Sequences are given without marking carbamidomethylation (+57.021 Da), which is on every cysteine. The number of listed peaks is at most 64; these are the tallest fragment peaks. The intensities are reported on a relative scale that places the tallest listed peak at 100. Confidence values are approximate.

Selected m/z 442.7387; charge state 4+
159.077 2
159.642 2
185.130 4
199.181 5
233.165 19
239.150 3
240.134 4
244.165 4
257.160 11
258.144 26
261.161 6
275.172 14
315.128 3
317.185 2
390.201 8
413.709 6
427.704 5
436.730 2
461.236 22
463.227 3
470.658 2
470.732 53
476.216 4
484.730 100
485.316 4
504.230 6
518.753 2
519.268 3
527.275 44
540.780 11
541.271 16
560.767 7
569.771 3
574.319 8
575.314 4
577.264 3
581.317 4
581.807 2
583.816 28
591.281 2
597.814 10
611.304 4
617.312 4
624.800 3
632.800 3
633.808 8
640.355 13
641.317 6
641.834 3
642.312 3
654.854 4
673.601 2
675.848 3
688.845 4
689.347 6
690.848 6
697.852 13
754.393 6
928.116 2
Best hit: none found
Precursor neutral mass: 1766.926 Da

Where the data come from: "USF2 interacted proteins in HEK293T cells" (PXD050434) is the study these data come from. Species: Homo sapiens. Sample details: strain: HEK293T; material: cells; genotype: overexpression of GFP-USF2; treatment: GFP-Trap pull-down (bait GFP-USF2); extract: GFP-Trap eluate. Proteins were cut into peptides with trypsin. Instrument = Orbitrap Exploris 240; fragmentation = HCD.